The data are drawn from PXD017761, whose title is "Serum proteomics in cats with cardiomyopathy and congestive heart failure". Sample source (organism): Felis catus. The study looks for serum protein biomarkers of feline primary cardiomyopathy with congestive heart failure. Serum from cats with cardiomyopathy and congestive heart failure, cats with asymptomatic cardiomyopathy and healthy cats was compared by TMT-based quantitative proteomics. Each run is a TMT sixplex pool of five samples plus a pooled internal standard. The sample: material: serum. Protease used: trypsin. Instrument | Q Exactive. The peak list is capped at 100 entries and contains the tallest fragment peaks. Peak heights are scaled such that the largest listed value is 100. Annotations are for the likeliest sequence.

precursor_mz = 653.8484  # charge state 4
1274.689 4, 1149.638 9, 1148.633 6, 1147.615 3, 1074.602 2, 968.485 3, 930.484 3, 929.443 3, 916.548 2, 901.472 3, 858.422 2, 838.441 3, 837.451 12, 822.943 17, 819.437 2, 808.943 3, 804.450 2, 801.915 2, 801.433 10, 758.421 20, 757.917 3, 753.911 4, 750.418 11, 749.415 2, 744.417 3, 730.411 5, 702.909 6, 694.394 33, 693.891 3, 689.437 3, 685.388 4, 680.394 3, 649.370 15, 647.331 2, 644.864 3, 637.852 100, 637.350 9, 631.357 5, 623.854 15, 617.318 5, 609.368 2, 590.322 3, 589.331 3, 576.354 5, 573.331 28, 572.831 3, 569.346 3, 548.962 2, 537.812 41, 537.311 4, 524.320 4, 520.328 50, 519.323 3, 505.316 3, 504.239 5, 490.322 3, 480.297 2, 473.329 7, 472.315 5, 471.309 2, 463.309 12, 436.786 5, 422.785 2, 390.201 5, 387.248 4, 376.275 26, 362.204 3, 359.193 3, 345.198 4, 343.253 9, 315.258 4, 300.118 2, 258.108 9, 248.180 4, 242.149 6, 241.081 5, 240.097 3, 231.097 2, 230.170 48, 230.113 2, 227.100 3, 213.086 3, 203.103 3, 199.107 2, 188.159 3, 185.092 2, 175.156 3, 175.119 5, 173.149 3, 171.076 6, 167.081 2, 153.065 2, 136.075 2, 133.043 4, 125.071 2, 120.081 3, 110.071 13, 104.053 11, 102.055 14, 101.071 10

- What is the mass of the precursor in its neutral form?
  It comes to 2611.364 Da, via (m/z − 1.00728) × 4.

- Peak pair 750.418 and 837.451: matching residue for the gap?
  The gap equals 87.033 and corresponds to serine (S), which has a residue mass of 87.032.

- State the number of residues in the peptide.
  Number of residues: 18.

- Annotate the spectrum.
  b8++ at 637.852, y3 at 520.328, whole tag at 230.170, b6++ at 537.812, b9++ at 694.394, b7++ at 573.331, y1 at 376.275, b10++ at 758.421, b11++ at 822.943, y4 at 649.370, imm. E at 102.055, y2 at 463.309, y6 at 837.451, y5 at 750.418, imm. M at 104.053, imm. Q at 101.071, internal QE at 258.108, internal LQ at 242.149, b4++ at 436.786, y4-H2O at 631.357, b8 at 1274.689, b1 at 345.198, b9-H2O++ at 685.388, b3++ at 387.248, internal TE-CO at 203.103, y7 at 968.485, internal TE-H2O at 213.086, internal QE-H2O at 240.097, internal QE-CO at 230.113, internal TE at 231.097, y6-H2O at 819.437, b5++ at 480.297, b10-H2O++ at 749.415

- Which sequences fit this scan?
  #1 (+229.16)-DK(+229.16)AVSDAELQEMSTEGSK(+229.16) (99%)

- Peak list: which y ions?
  y1, y2, y3, y4, y5, y6 and y7.